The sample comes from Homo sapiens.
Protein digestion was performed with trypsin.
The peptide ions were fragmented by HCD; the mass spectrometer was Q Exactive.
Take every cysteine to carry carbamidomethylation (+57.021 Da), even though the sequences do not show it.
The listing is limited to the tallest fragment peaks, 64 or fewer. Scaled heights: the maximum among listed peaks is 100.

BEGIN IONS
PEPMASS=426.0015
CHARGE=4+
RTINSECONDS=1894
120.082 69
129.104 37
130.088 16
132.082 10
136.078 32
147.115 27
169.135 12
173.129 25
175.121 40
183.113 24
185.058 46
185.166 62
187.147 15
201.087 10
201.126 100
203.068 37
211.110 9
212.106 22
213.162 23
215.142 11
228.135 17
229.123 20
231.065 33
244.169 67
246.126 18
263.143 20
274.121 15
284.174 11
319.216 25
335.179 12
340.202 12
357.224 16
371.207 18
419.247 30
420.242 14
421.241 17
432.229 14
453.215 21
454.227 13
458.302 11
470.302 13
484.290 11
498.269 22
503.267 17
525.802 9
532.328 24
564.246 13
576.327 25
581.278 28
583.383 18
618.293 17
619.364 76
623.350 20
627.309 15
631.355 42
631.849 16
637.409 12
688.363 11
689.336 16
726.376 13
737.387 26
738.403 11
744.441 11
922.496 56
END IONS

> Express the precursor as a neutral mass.
It comes to 1699.977 Da, via (m/z − 1.00728) × 4.

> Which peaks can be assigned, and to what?
175.121  y1
498.269  y3
627.309  y4
726.376  y5
922.496  y7
525.802  y8++
631.355  y10++
421.241  y10+++
688.363  y11++
213.162  b2
185.166  a2

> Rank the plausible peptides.
IVLNPNKPVVEWHR
Certainty: 99%